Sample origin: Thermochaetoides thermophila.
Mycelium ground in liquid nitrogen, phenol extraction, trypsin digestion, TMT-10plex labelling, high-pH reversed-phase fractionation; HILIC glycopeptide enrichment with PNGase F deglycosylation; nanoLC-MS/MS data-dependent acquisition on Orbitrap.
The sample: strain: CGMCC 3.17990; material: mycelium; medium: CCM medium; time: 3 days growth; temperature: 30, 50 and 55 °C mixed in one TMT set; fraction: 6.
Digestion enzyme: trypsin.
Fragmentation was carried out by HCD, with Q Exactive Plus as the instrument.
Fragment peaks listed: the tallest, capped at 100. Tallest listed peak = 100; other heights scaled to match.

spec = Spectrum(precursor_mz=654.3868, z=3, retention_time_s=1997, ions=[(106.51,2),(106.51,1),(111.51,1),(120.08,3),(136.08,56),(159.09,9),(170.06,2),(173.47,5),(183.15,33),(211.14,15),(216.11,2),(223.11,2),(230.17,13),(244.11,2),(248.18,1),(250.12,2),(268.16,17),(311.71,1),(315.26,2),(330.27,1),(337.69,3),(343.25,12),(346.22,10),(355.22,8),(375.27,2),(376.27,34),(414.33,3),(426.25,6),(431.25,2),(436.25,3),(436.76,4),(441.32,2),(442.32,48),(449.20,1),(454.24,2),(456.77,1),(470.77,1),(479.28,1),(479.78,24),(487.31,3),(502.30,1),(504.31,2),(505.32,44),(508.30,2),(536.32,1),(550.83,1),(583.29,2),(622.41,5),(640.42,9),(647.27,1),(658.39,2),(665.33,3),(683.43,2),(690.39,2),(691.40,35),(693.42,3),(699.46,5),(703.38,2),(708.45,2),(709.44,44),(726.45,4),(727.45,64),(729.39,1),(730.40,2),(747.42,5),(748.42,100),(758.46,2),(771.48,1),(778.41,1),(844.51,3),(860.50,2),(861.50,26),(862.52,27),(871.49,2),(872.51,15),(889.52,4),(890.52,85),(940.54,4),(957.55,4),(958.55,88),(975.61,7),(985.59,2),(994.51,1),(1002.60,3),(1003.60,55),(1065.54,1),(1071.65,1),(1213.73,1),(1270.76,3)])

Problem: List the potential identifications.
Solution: [TMT6plex]-IVPTSYLPLGWEK[TMT6plex] (firm)

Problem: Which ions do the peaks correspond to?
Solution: 136.08 is imm. Y, 159.09 is imm. W, 183.15 is internal LP-CO, 211.14 is internal LP, 216.11 is internal GW-CO, 230.17 is tag ion, 244.11 is internal GW, 268.16 is internal PLG, 315.26 is a1, 337.69 is y3-NH3++, 343.25 is b1, 376.27 is y1, 414.33 is a2, 431.25 is y5++, 442.32 is b2, 449.20 is internal PTSY, 454.24 is internal PLGW, 470.77 is y6-H2O++, 479.78 is y6++, 487.31 is y2-H2O, 505.32 is y2, 536.32 is y7++, 583.29 is internal PLGWE, 622.41 is b4-H2O, 640.42 is b4, 691.40 is y3, 699.46 is a5, 703.38 is y10-NH3++, 709.44 is b5-H2O, 727.45 is b5, 730.40 is y4-H2O, 748.42 is y4, 861.50 is y5, 862.52 is a6, 872.51 is b6-H2O, 890.52 is b6, 940.54 is y6-H2O, 958.55 is y6, 975.61 is a7, 985.59 is b7-H2O, 1003.60 is b7, 1071.65 is y7, 1213.73 is b9, 1270.76 is b10

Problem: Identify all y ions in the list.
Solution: y1, y2, y3, y4, y5, y6 and y7.

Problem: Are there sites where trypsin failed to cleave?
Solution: It has none.

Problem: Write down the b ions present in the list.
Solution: b1, b2, b4, b5, b6, b7, b9 and b10.